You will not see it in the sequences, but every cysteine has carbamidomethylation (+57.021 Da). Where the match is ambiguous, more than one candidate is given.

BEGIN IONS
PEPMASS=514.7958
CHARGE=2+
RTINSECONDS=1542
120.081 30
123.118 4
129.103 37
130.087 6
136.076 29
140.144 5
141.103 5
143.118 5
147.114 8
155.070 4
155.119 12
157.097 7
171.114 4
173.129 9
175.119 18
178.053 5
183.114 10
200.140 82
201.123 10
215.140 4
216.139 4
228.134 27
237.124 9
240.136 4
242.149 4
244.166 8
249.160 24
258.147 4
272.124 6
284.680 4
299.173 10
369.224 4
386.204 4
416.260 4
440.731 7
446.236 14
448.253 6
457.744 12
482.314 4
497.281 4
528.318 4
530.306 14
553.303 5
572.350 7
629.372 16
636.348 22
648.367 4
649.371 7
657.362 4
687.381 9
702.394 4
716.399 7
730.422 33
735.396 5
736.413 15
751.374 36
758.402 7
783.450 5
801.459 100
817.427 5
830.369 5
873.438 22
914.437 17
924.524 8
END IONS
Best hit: NIATVNALGR (firm, 99%)
Mods: none
Chemical formula: C43H77N15O14
Intensity explained: 39%
Bond coverage: 6 of 9
Measured neutral mass: 1027.577 Da
Identified fragments: 175.119 = y1, 200.140 = a2, 228.134 = b2, 242.149 = internal ALG, 299.173 = b3, 386.204 = internal ATVN, 416.260 = y4, 530.306 = y5, 629.372 = y6, 730.422 = y7, 783.450 = y8-H2O, 801.459 = y8

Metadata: Digestion enzyme: trypsin. Acquired on LTQ Orbitrap Elite with HCD.